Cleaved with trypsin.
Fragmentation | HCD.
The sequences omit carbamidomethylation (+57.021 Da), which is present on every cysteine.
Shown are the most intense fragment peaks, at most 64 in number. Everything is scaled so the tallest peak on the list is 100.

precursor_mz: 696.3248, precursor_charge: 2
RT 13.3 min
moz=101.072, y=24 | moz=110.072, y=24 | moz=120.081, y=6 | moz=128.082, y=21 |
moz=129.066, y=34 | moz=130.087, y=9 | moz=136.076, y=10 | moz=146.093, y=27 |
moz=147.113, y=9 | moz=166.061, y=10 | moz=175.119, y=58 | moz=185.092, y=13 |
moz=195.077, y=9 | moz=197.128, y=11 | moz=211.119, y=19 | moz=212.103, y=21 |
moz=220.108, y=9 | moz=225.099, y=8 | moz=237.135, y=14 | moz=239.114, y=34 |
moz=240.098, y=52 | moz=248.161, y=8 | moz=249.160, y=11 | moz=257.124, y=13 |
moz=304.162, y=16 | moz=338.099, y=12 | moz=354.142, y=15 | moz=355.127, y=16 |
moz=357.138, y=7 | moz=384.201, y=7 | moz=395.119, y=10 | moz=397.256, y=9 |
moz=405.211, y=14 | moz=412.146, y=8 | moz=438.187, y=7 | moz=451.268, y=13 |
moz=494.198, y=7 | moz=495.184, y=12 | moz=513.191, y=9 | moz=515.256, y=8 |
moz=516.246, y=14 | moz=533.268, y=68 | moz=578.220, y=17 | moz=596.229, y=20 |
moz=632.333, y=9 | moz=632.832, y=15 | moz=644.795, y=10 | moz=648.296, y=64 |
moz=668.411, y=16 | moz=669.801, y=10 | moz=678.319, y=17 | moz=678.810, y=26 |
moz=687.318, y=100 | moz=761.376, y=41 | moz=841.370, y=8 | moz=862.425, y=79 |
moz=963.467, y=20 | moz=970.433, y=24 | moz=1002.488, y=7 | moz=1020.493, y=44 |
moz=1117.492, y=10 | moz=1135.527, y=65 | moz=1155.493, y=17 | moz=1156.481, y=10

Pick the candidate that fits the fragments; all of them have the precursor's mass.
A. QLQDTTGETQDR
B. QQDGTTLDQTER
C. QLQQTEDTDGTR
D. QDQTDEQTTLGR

Option B.

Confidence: firm
Explained peaks: 101.072 is a1; 175.119 is y1; 239.114 is b2-H2O; 240.098 is b2-NH3; 257.124 is b2; 304.162 is y2; 354.142 is b3-H2O; 355.127 is b3-NH3; 405.211 is y3; 412.146 is b4-NH3; 513.191 is b5-NH3; 515.256 is y4-H2O; 516.246 is y4-NH3; 533.268 is y4; 648.296 is y5; 687.318 is precursor-H2O 2+; 761.376 is y6; 841.370 is b8-H2O; 862.425 is y7; 963.467 is y8; 1002.488 is y9-H2O; 1020.493 is y9; 1135.527 is y10